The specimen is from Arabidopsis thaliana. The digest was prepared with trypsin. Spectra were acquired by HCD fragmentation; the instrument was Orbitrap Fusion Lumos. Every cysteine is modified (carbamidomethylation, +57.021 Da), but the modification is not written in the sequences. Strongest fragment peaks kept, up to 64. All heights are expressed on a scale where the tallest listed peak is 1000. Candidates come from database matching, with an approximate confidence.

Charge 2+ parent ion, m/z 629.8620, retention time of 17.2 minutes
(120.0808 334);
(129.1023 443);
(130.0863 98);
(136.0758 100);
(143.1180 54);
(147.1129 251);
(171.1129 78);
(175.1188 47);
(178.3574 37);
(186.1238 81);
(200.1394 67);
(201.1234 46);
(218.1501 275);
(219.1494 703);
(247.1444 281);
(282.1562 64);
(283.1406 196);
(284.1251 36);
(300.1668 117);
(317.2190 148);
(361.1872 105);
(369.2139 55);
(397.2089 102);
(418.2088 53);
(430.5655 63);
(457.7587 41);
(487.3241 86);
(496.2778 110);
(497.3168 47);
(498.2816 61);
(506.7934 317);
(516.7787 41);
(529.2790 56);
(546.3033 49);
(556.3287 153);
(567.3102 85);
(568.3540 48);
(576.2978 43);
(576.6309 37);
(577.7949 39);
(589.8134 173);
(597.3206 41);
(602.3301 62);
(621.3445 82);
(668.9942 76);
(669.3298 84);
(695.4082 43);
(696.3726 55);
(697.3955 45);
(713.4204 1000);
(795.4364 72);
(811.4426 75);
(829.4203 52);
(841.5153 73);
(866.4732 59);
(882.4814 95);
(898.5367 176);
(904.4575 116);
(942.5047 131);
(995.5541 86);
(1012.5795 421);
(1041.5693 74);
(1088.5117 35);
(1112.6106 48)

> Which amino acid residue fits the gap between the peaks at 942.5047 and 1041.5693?
Taking the difference yields 99.0646, in agreement with valine (V), residue mass 99.0684.

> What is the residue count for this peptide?
Peptide length = 12 residues.

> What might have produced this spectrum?
FVNGKPEGIVAK, 99%

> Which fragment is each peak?
147.1129 (y1 +K), 218.1501 (y2 +A), 317.2190 (y3 +V), 487.3241 (y5 +GI), 713.4204 (y7 +PE), 841.5153 (y8 +K), 898.5367 (y9 +G), 1012.5795 (y10 +N), 506.7934 (y10²⁺), 556.3287 (y11²⁺ +V), 247.1444 (b2 +FV), 361.1872 (b3 +N), 418.2088 (b4 +G), 546.3033 (b5 +K), 829.4203 (b8 +PEG), 942.5047 (b9 +I), 1041.5693 (b10 +V), 1112.6106 (b11 +A), 129.1023 (y1-H2O), 130.0863 (y1-NH3), 200.1394 (y2-H2O), 201.1234 (y2-NH3), 695.4082 (y7-H2O), 995.5541 (y10-NH3), 498.2816 (y10-NH3²⁺), 529.2790 (b5-NH3), 219.1494 (a2), 621.3445 (precursor-NH3²⁺), 143.1180 (internal GI-CO), 171.1129 (internal GI), 186.1238 (internal GK), 284.1251 (internal PEG), 300.1668 (internal NGK), 397.2089 (internal PEGI), 496.2778 (internal PEGIV), 567.3102 (internal PEGIVA), 120.0808 (F immonium)

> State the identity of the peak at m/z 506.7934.
At m/z 506.7934: y10²⁺, corresponding to the last 10 residues (NGKPEGIVAK), charge 2+.

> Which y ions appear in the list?
y1, y2, y3, y5, y7, y8, y9, y10 and y11.

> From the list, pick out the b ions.
b2, b3, b4, b5, b8, b9, b10 and b11.

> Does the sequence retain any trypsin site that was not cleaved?
Missed cleavages: none.